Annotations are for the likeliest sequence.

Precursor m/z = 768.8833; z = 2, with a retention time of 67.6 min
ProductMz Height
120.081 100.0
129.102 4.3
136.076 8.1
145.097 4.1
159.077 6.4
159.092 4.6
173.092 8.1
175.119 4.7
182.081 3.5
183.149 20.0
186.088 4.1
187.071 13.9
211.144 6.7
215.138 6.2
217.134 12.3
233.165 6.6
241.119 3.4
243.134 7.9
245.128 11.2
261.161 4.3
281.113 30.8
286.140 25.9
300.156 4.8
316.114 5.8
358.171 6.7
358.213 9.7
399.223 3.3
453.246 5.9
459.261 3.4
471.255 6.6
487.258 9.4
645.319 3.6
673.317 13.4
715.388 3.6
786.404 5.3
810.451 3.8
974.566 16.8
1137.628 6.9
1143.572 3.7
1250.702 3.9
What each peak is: imm F at 120.081 | y2 at 281.113 | internal LP-CO at 183.149 | internal EG at 187.071 | internal PFLEGE at 673.317 | internal PF-CO at 217.134 | internal PF at 245.128 | internal LPF at 358.213 | internal PFLE at 487.258 | b2 at 173.092 | internal LE at 243.134 | internal LP at 211.144 | b4 at 358.171 | b5 at 471.255 | internal FL-CO at 233.165 | internal EG-CO at 159.077 | internal LE-CO at 215.138 | b5-H2O at 453.246 | internal EGE at 316.114 | internal LEG at 300.156 | internal FL at 261.161 | a2 at 145.097 | internal GQ at 186.088 | b8-H2O at 810.451 | b11 at 1143.572 | b7 at 715.388
Ranking:
1) TAGQLPFLEGEIFD: 90%
Formula: C71H105N15O23 | Matched intensity: 76% | Bond coverage: 6 of 13 | Source protein: Ectonucleoside triphosphate diphosphohydrolase 5 (Entpd5, Q9WUZ9) | Taxon: Mus musculus | Measured neutral mass: 1535.752 Da | Residues whose order the peaks leave open: T1-A2, G3-Q4, P6-F7, L8-E11, F13-D14

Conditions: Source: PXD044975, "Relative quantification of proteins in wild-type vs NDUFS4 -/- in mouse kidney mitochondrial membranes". Species sampled: Mus musculus. Recorded for this sample: material: kidney mitochondrial membranes; genotype: wild type; health: healthy; time: age 4-5 weeks. Digest: trypsin. Measured on Q Exactive HF (HCD).